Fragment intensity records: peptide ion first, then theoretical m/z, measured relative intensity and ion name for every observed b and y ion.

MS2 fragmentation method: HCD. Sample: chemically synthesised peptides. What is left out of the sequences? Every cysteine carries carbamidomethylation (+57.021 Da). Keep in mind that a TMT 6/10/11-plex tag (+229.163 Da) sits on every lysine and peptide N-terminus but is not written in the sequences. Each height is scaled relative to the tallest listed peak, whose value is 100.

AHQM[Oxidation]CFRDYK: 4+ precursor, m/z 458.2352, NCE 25
219.637/49 [b2^2+]
270.173/5 [y2^2+]
283.666/58 [b3^2+]
301.207/23 [b1]
357.184/16 [b4^2+]
373.194/2 [y6^3+]
376.276/28 [y1]
392.858/5 [b7^3+]
405.737/14 [y4^2+]
431.201/12 [b8^3+]
437.199/3 [b5^2+]
438.266/100 [b2]
464.892/53 [y8^3+]
479.271/35 [y5^2+]
485.555/2 [b9^3+]
510.578/4 [y9^3+]
539.339/16 [y2]
559.287/99 [y6^2+]
566.325/5 [b3]
632.804/72 [y7^2+]
646.297/2 [b8^2+]
654.366/8 [y3]
696.834/43 [y8^2+]

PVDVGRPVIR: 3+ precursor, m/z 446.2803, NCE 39
175.119/39 [y1]
242.666/7 [y4^2+]
288.203/5 [y2]
320.716/2 [y5^2+]
349.227/3 [y6^2+]
387.271/5 [y3]
398.761/100 [y7^2+]
426.291/13 [b2]
427.258/12 [b6^2+]
456.275/4 [y8^2+]
475.785/3 [b7^2+]
484.324/49 [y4]
505.809/2 [y9^2+]
525.319/12 [b8^2+]
541.318/77 [b3]
640.387/6 [b4]
697.408/4 [b5]

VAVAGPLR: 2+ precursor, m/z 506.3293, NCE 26
175.119/100 [y1]
329.239/70 [b1]
385.256/5 [y3]
400.276/28 [b2]
442.277/14 [y4]
499.344/46 [b3]
513.314/23 [y5]
570.381/39 [b4]
612.383/22 [y6]
627.403/91 [b5]
683.420/92 [y7]
837.540/60 [b7]

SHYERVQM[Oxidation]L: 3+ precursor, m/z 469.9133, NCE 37
132.102/11 [y1]
227.634/25 [b2^2+]
279.137/4 [y2]
309.166/5 [b3^2+]
317.202/28 [b1]
373.687/9 [b4^2+]
396.208/2 [y6^2+]
407.196/2 [y3]
451.738/48 [b5^2+]
454.261/71 [b2]
501.272/21 [b6^2+]
565.301/100 [b7^2+]
617.324/4 [b3]
638.819/5 [b8^2+]
662.365/2 [y5]
746.367/4 [b4]
791.408/3 [y6]
954.471/1 [y7]

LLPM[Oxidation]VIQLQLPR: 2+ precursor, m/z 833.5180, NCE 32
175.119/2 [y1]
272.172/8 [y2]
343.254/64 [b1]
385.256/4 [y3]
456.338/100 [b2]
513.314/2 [y4]
553.391/1 [b3]
605.852/6 [y10^2+]
626.398/3 [y5]
662.394/3 [y11^2+]
700.427/2 [b4]
754.457/6 [y6]
799.495/5 [b5]
867.541/8 [y7]
912.579/4 [b6]
966.609/5 [y8]
1040.638/3 [b7]
1113.645/2 [y9]
1153.722/2 [b8]
1210.698/38 [y10]
1281.780/2 [b9]
1323.782/9 [y11]
1394.864/2 [b10]

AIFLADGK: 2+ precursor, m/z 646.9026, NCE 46
301.207/100 [b1]
376.276/6 [y1]
414.291/54 [b2]
433.297/45 [y2]
548.324/10 [y3]
561.360/38 [b3]
619.361/11 [y4]
674.444/10 [b4]
732.445/5 [y5]
745.481/3 [b5]
860.508/5 [b6]
879.514/5 [y6]
992.598/2 [y7]

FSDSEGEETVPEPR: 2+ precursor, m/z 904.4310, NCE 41
175.119/30 [y1]
272.172/100 [y2]
377.239/15 [b1]
464.271/7 [b2]
498.267/18 [y4]
579.298/37 [b3]
597.336/7 [y5]
666.330/8 [b4]
698.383/9 [y6]
795.372/14 [b5]
827.426/6 [y7]
852.394/12 [b6]
956.468/1 [y8]
981.436/17 [b7]
1013.490/10 [y9]
1110.479/15 [b8]
1142.532/2 [y10]
1211.526/10 [b9]
1229.564/13 [y11]
1310.595/2 [b10]
1344.591/1 [y12]
1431.623/3 [y13]

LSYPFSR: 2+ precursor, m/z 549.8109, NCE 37
175.119/50 [y1]
262.151/5 [y2]
343.254/21 [b1]
409.219/2 [y3]
430.286/36 [b2]
506.272/19 [y4]
593.350/100 [b3]
669.336/8 [y5]
690.402/5 [b4]
756.367/35 [y6]
837.471/20 [b5]

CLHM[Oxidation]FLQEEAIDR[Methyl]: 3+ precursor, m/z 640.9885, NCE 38
189.135/56 [y1]
304.162/6 [y2]
320.676/100 [b3^2+]
390.201/18 [b1]
394.193/85 [b4^2+]
417.246/5 [y3]
467.727/24 [b5^2+]
488.283/17 [y4]
503.285/33 [b2]
524.269/6 [b6^2+]
588.299/3 [b7^2+]
617.325/18 [y5]
640.344/50 [b3]
746.368/24 [y6]
787.379/5 [b4]
874.427/38 [y7]
987.511/19 [y8]
1134.579/12 [y9]

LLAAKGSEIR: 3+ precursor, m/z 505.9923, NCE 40
175.119/58 [y1]
288.203/100 [y2]
343.254/29 [b1]
417.246/1 [y3]
456.338/17 [b2]
459.782/1 [y6^2+]
478.339/12 [b5^2+]
495.301/5 [y7^2+]
504.278/1 [y4]
506.850/12 [b6^2+]
527.375/14 [b3]
530.819/12 [y8^2+]
550.366/20 [b7^2+]
561.299/7 [y5]
587.361/20 [y9^2+]
598.413/7 [b4]
614.887/59 [b8^2+]
671.429/11 [b9^2+]
989.594/1 [y7]
1060.631/3 [y8]